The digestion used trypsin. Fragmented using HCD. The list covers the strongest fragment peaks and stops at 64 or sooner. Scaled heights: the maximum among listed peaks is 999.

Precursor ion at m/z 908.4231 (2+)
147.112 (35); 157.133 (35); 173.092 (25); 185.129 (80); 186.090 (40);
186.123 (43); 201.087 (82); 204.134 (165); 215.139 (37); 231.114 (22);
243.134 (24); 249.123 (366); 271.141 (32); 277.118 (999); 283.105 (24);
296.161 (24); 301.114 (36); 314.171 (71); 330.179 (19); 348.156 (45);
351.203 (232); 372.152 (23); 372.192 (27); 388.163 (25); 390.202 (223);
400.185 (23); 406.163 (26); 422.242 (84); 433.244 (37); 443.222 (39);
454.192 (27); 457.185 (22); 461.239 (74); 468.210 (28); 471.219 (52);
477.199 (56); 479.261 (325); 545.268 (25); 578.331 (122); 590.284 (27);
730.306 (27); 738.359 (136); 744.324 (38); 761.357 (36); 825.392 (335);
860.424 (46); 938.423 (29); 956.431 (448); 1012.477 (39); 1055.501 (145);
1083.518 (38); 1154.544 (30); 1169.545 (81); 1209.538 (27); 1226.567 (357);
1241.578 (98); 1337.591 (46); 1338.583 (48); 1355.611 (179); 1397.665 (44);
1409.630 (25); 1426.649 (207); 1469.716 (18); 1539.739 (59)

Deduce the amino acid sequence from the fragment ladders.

The neutral mass is 1814.832 Da for the 2+ precursor at m/z 908.4231.

y series, read from the C-terminus, beginning at water plus a proton (19.018):
y1 147.112: +128.094 = K
y2 204.134: +57.022 = G
y3 351.203: +147.069 = F
y4 422.242: +71.039 = A
y5 479.261: +57.019 = G
y6 578.331: +99.070 = V
y7 738.359: +160.028 = C(+57.02)
y8 825.392: +87.033 = S
y9 956.431: +131.039 = M
y10 1055.501: +99.070 = V
y11 1169.545: +114.044 = N
y12 1226.567: +57.022 = G
y13 1355.611: +129.044 = E
y14 1426.649: +71.038 = A
y15 1539.739: +113.090 = L/I
End of the y ladder to MH+: 276.10 = maybe E + F; order not shown

Reading the b ions from the N-terminus, with a proton (1.007) as the start:
b2 277.118: +276.111 = maybe E + F; order not shown
b3 390.202: +113.084 = L/I
b4 461.239: +71.037 = A
b5 590.284: +129.045 = E
b? 860.424: +270.140 = maybe N + R; order not shown
b? 1337.591: +477.167 = residues left unassigned

From these steps alone: [gap 276.111]LAEGNVMSC(+57.02)VGAFGK. Mass does not tell L from I, so L stands for either.

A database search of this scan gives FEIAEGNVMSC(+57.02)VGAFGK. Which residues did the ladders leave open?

The gap of 276.111 is FE, calculated 276.111.
Peptide mass: 1814.833 Da (calculated).

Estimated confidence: confident
Fragment assignments: y1+ 147.112, y2+ 204.134, y3+ 351.203, y4+ 422.242, y5+ 479.261, y6+ 578.331, y7+ 738.359, y8+ 825.392, y9+ 956.431, y10+ 1055.501, y11+ 1169.545, y12+ 1226.567, y13+ 1355.611, y14+ 1426.649, y15+ 1539.739, b2+ 277.118, b3+ 390.202, b4+ 461.239, b5+ 590.284, b8+ 860.424, b12+ 1337.591, y2-H2O+ 186.123, y9-H2O+ 938.423, y12-NH3+ 1209.538, y13-NH3+ 1338.583, y14-NH3+ 1409.630, b3-H2O+ 372.192, b7-NH3+ 744.324, a2+ 249.123, a4+ 433.244, internal-IA-CO 157.133, internal-AE-CO 173.092, internal-IA 185.129, internal-AE 201.087, internal-EI-CO 215.139, internal-VM 231.114, internal-EI 243.134, internal-GNV 271.141, internal-EGN-H2O 283.105, internal-EIA-H2O 296.161, internal-EGN 301.114, internal-EIA 314.171, internal-AEGN 372.152, internal-C(+57.02)VGA 388.163, internal-EGNV 400.185